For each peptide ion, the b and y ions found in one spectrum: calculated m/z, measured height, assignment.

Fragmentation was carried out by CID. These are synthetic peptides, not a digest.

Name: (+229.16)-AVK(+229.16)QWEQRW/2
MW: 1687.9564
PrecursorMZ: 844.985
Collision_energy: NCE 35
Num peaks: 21
301.207 90 b1
361.198 30 y2
400.276 70 b2
443.300 40 b4 2+
489.257 539 y3
536.339 60 b5 2+
600.861 80 b6 2+
618.299 70 y4
645.351 70 y7 2+
664.890 180 b7 2+
694.885 130 y8 2+
742.941 999 b8 2+
757.534 230 b3
804.379 130 y5
885.592 140 b4
932.437 100 y6
1071.672 110 b5
1200.714 669 b6
1289.695 110 y7
1328.773 70 b7
1388.764 90 y8

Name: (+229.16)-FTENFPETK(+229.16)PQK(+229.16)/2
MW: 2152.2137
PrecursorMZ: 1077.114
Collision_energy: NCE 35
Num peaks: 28
376.276 130 y1
377.239 90 b1
478.286 70 b2
504.334 20 y2
601.387 619 y3
607.329 230 b3
643.398 180 y7 2+
716.932 90 y8 2+
721.372 480 b4
773.953 110 y9 2+
776.924 130 b9 2+
825.451 20 b10 2+
838.475 30 y10 2+
868.440 649 b5
889.480 240 b11 2+
958.645 190 y4
965.493 40 b6
1059.693 460 y5
1094.536 130 b7
1188.735 60 y6
1195.583 90 b8
1285.788 999 y7
1432.856 210 y8
1546.899 160 y9
1552.841 340 b9
1675.942 50 y10
1776.990 70 y11
1777.953 100 b11

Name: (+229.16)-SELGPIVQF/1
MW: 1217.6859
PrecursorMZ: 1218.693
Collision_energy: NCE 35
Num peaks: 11
446.245 180 b2
559.329 260 b3
603.350 40 y5
616.350 270 b4
660.372 20 y6
713.403 90 b5
773.456 40 y7
826.487 659 b6
902.498 20 y8
925.556 999 b7
1053.614 799 b8

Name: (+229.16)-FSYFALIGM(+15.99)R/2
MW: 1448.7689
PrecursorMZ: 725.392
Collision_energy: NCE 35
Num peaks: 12
377.239 599 b1
464.271 400 b2
627.334 200 b3
676.381 200 y6
774.402 400 b4
823.449 200 y7
845.440 599 b5
958.524 999 b6
986.513 200 y8
1071.608 999 b7
1073.545 599 y9
1128.629 200 b8

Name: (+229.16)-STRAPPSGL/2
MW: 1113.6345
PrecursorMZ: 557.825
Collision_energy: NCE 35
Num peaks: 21
189.123 20 y2
276.155 10 y3
317.202 50 b1
323.198 30 b4 2+
349.203 40 y7 2+
371.724 50 b5 2+
373.208 120 y4
418.250 40 b2
420.250 100 b6 2+
463.766 160 b7 2+
470.261 999 y5
492.277 150 b8 2+
541.298 110 y6
574.351 260 b3
645.388 230 b4
697.399 30 y7
742.441 10 b5
798.447 80 y8
839.494 30 b6
926.526 20 b7
983.547 20 b8

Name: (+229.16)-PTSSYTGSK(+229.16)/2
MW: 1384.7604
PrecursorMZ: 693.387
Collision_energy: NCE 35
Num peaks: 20
327.223 36 b1
376.276 589 y1
392.724 54 y5 2+
428.271 268 b2
436.240 36 y6 2+
463.308 303 y2
479.756 89 y7 2+
515.303 446 b3
520.329 642 y3
530.280 89 y8 2+
602.335 607 b4
621.377 999 y4
765.398 428 b5
784.440 642 y5
866.446 482 b6
871.472 695 y6
923.467 214 b7
958.504 660 y7
1010.499 303 b8
1059.552 268 y8

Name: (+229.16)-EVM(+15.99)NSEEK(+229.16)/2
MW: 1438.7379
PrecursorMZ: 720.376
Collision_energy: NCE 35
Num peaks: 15
359.213 519 b1
376.276 999 y1
418.222 115 y5 2+
458.281 596 b2
491.739 19 y6 2+
505.318 538 y2
541.273 230 y7 2+
605.317 384 b3
634.361 115 y3
806.392 77 b5
835.436 403 y5
935.434 230 b6
982.471 423 y6
1064.477 692 b7
1081.540 269 y7

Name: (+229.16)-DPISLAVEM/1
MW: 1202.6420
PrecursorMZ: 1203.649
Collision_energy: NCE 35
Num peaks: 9
345.197 50 b1
442.250 20 b2
555.334 140 b3
642.366 150 b4
755.450 350 b5
826.487 899 b6
859.459 110 y8
925.556 999 b7
1054.598 919 b8

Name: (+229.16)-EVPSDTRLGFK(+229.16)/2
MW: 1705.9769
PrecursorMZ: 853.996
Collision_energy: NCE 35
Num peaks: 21
359.213 220 b1
376.276 30 y1
458.281 260 b2
475.803 200 y6 2+
523.344 20 y2
555.334 10 b3
580.366 30 y3
625.359 90 y9 2+
642.366 10 b4
666.361 50 b10 2+
674.893 410 y10 2+
693.450 60 y4
757.393 819 b5
950.598 999 y6
1014.542 30 b7
1065.625 20 y7
1127.626 10 b8
1152.657 10 y8
1249.710 390 y9
1331.716 30 b10
1348.779 90 y10

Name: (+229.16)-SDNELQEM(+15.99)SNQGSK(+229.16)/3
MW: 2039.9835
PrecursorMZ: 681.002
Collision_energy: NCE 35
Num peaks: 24
324.698 30 y4 2+
376.276 409 y1
381.719 45 y5 2+
425.235 61 y6 2+
432.229 30 b2
463.308 318 y2
498.753 121 y7 2+
520.329 999 y3
546.272 106 b3
563.274 242 y8 2+
627.303 318 y9 2+
648.388 862 y4
748.367 30 y11 2+
762.431 424 y5
788.399 469 b5
805.388 30 y12 2+
849.463 166 y6
916.457 500 b6
996.498 45 y7
1045.500 182 b7
1125.541 30 y8
1192.535 91 b8
1279.567 45 b9
1393.610 30 b10